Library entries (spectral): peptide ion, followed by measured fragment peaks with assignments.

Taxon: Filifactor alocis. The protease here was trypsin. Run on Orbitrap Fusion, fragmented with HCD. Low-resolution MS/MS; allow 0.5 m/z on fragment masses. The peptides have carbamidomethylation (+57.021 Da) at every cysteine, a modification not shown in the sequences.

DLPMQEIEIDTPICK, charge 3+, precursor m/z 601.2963
```
147.01: 11 [y1],
183.07: 11,
201.10: 100 [a2],
202.14: 10,
229.04: 35 [b2],
257.88: 7,
259.15: 18 [y4++],
300.20: 10,
307.18: 36 [y2],
357.01: 28,
357.96: 9,
371.19: 13,
414.70: 10 [b7++ or y7-H2O++],
420.23: 8 [y3],
486.17: 40,
487.17: 12,
517.23: 55 [y4],
518.14: 19 [y4 M+1],
519.29: 7,
571.24: 8,
582.11: 7,
618.33: 28 [y5],
619.29: 16,
696.27: 7 [b6-H2O],
700.40: 10,
714.26: 13 [b6],
715.27: 24 [y6-H2O],
728.25: 28,
729.23: 12,
733.28: 47 [y6],
734.30: 14 [y6 M+1],
787.70: 8 [y13++],
828.50: 10 [b14++],
841.07: 7,
846.46: 28 [y7],
847.36: 14 [y7 M+1],
956.33: 10 [b8],
957.34: 22,
975.33: 22 [y8],
976.34: 19
```
Confidence in the match: very strong, 99%